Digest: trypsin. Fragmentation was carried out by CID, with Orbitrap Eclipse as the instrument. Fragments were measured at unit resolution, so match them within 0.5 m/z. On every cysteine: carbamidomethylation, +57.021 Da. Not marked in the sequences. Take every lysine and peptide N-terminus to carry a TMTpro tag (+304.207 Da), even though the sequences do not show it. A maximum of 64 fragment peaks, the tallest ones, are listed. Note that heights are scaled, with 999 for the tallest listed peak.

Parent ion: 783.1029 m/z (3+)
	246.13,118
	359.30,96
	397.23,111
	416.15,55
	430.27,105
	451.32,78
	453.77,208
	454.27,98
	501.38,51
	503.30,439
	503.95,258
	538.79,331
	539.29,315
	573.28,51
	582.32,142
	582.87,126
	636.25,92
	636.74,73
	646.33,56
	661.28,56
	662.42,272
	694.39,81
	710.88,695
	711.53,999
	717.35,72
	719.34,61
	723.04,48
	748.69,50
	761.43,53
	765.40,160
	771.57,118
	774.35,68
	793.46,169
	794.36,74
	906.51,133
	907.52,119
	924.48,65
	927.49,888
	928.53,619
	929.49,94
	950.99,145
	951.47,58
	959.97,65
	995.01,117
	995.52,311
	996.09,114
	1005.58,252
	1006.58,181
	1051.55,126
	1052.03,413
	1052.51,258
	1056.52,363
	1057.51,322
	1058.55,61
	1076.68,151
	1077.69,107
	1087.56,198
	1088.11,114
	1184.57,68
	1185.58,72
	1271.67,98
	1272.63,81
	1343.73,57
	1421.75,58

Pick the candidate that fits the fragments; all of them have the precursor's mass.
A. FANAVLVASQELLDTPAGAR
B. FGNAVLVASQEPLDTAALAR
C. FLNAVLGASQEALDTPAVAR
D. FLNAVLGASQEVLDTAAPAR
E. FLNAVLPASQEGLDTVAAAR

B = FGNAVLVASQEPLDTAALAR.

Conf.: almost certain
Fragment matches: {"246.13": "y2+", "359.30": "y3+ or y7++", "397.23": "b5++", "430.27": "y4+", "453.77": "b6++", "501.38": "y5+", "503.30": "b7++", "538.79": "b8++", "582.32": "b9++", "636.25": "y12++", "646.33": "b10++", "694.39": "b4+", "710.88": "b11++", "717.35": "y7+", "765.40": "a5+", "793.46": "b5+", "794.36": "b5+ iso1", "906.51": "b6+", "924.48": "b15++", "927.49": "y9+", "928.53": "y9+ iso1", "950.99": "b16-H2O++ or b16-NH3++", "959.97": "b16++", "995.52": "b17++", "1005.58": "b7+", "1006.58": "b7+ iso1", "1052.03": "b18++", "1056.52": "y10+", "1076.68": "b8+", "1077.69": "b8+ iso1", "1087.56": "b19++", "1184.57": "y11+", "1271.67": "y12+", "1272.63": "y12+ iso1"}